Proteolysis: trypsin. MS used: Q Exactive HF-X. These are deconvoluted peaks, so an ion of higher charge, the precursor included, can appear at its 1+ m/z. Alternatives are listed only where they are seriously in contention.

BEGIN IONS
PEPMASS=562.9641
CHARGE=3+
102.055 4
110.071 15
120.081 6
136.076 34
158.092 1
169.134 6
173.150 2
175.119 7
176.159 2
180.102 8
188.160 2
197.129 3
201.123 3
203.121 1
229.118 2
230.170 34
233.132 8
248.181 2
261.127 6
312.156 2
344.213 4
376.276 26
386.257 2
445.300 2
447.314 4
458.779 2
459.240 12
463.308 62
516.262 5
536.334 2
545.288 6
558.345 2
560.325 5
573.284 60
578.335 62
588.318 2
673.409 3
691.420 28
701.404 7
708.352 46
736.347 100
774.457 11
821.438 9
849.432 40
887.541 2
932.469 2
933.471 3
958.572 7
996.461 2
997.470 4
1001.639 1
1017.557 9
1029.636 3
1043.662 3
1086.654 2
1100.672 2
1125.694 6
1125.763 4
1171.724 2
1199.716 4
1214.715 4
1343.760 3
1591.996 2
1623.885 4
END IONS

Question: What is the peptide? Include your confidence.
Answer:
  (+229.16)-NDGGYLM(+15.99)IDSK(+229.16): 99%

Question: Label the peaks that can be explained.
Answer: b5 = 736.347, y3 = 578.335, y2 = 463.308, b4 = 573.284, a5 = 708.352, b6 = 849.432, cleaved tag = 230.170, imm. Y = 136.076, y4 = 691.420, y1 = 376.276, b2 = 459.240, y5-CH4SO = 774.457, a6 = 821.438, internal LM(+15.99)-CO = 233.132, internal LM(+15.99) = 261.127, a4 = 545.288, y3-H2O = 560.325, b3 = 516.262, b1 = 344.213, y4-H2O = 673.409, internal ID-CO = 201.123, b7-CH4SO = 932.469, y2-H2O = 445.300, internal ID = 229.118, b7 = 996.461, y6-CH4SO = 887.541

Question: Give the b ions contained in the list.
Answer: b1, b2, b3, b4, b5, b6 and b7.